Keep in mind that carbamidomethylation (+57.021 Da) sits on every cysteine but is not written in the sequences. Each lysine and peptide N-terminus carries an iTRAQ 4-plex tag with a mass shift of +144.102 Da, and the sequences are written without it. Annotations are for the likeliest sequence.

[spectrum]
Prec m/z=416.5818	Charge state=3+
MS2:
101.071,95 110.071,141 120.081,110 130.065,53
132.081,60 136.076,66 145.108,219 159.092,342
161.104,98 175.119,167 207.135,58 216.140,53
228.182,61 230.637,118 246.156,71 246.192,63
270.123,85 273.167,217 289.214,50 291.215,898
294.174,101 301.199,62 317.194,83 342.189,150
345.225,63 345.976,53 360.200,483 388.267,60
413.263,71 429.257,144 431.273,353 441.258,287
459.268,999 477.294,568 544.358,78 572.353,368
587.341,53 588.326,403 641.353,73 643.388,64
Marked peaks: b3 459.268, y1 291.215, y2 477.294, b2 360.200, y3-NH3 588.326, b4 572.353, a3 431.273, immonium W 159.092, b3-H2O 441.258, intact tag 145.108, b1 273.167, b2-H2O 342.189, y2-NH3(2+) 230.637, immonium Q 101.071, a4 544.358, b5 643.388, y3-H2O 587.341
Leading candidate: QSVIAQWK
Certainty: very high, 99%
PTMs: only the fixed ones
Precursor error: -3.3 ppm
Protein: Fatty-acid amide hydrolase 1 (Faah, O08914)
Residues: 456-463
Neutral mass: 1246.724 Da

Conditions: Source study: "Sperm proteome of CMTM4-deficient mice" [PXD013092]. The sample material stems from Mus musculus. Conditions of this sample: material: sperm; itraq mix: Cmtm4 knockout and wild type. Proteins were subjected to digestion with trypsin. These spectra were measured on Q Exactive.